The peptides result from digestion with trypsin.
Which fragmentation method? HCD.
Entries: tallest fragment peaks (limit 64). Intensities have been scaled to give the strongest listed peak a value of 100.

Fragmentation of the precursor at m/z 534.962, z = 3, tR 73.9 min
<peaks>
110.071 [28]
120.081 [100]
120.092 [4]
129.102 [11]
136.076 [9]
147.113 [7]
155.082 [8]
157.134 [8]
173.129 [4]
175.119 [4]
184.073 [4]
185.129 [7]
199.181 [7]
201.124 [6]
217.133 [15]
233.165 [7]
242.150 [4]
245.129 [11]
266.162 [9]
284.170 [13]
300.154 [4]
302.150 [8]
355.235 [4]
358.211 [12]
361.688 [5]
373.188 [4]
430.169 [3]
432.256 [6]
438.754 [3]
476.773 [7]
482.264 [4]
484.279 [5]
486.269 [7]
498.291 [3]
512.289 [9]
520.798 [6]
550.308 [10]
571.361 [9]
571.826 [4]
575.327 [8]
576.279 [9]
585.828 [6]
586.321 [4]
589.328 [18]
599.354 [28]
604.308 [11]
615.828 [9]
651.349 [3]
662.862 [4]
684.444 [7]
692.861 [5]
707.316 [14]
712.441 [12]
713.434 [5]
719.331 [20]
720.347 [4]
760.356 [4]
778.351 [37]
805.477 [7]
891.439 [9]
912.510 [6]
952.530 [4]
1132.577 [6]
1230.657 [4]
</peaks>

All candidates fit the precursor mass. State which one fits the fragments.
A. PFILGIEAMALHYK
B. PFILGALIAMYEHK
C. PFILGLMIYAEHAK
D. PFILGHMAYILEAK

B fits best. Count of matched b and y ions: 4 for A, 11 for B, 4 for C and 4 for D.

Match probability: 99%
Peak labels: 110.071 imm. H | 120.081 imm. F | 129.102 y1-H2O | 136.076 imm. Y | 147.113 y1 | 157.134 internal AL-CO | 185.129 internal AL | 217.133 a2 | 242.150 internal LGA | 245.129 b2 | 266.162 y2-H2O | 284.170 y2 | 355.235 internal ILGA | 358.211 b3 | 430.169 internal YEH | 571.361 a6 | 576.279 y4 | 599.354 b6 | 684.444 a7 | 707.316 y5 | 712.441 b7 | 760.356 y6-H2O | 778.351 y6 | 891.439 y7 | 1132.577 y10